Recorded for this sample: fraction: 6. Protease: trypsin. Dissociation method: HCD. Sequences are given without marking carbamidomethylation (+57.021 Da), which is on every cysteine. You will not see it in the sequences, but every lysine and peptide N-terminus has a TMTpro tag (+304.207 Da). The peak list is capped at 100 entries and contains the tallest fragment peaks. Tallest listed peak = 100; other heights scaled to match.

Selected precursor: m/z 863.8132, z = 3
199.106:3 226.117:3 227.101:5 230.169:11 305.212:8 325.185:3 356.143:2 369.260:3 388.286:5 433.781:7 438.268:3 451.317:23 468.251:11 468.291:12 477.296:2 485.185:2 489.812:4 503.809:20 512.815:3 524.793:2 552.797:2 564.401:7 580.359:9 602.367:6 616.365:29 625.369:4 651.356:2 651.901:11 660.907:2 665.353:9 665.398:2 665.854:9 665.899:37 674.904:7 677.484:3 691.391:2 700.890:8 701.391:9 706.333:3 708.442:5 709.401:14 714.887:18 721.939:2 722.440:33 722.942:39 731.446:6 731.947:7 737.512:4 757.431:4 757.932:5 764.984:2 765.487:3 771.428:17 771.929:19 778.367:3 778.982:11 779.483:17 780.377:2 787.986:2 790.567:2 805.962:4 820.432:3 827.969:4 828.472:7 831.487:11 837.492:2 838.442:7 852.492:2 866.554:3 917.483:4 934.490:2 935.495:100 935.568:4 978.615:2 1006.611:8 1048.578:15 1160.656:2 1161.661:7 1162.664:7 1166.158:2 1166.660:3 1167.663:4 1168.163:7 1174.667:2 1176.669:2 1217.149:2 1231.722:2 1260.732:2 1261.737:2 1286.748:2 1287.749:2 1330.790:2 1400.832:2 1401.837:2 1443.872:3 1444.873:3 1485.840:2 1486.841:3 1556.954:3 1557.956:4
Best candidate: KES[Phospho]APQVLLPEEEK (prob. 0.99)
Modified residues: phosphorylation on S3
Monoisotopic mass: 2588.4284 Da
Backbone bonds with an ion: 11 of 13
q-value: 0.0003
Matched peaks: [(451.317, "y1"), (580.359, "y2"), (709.401, "y3"), (838.442, "y4"), (935.495, "y5"), (468.251, "y5(2+)"), (1048.578, "y6"), (524.793, "y6(2+)"), (1161.661, "y7"), (1260.732, "y8"), (1485.840, "y10"), (737.512, "b1"), (369.260, "b1(2+)"), (866.554, "b2"), (433.781, "b2(2+)"), (552.797, "b4(2+)"), (665.353, "b6(2+)"), (714.887, "b7(2+)"), (771.428, "b8(2+)"), (827.969, "b9(2+)"), (691.391, "y3-H2O"), (820.432, "y4-H2O"), (917.483, "y5-H2O"), (935.568, "b3-H3PO4"), (468.291, "b3-H3PO4(2+)"), (1006.611, "b4-H3PO4"), (503.809, "b4-H3PO4(2+)"), (1231.722, "b6-H3PO4"), (616.365, "b6-H3PO4(2+)"), (1330.790, "b7-H3PO4"), (665.899, "b7-H3PO4(2+)"), (1443.872, "b8-H3PO4"), (722.440, "b8-H3PO4(2+)"), (1556.954, "b9-H3PO4"), (778.982, "b9-H3PO4(2+)"), (199.106, "PE-CO internal"), (226.117, "PQ internal"), (227.101, "PE internal"), (325.185, "PQV internal"), (356.143, "PEE internal"), (438.268, "PQVL internal"), (485.185, "PEEE internal"), (305.212, "tag ion"), (665.854, "b6(2+)+i"), (722.942, "b8-H3PO4(2+)+i"), (771.929, "b8(2+)+i"), (779.483, "b9-H3PO4(2+)+i"), (828.472, "b9(2+)+i"), (1162.664, "y7+i"), (1261.737, "y8+i"), (1444.873, "b8-H3PO4+i"), (1486.841, "y10+i"), (1557.956, "b9-H3PO4+i")]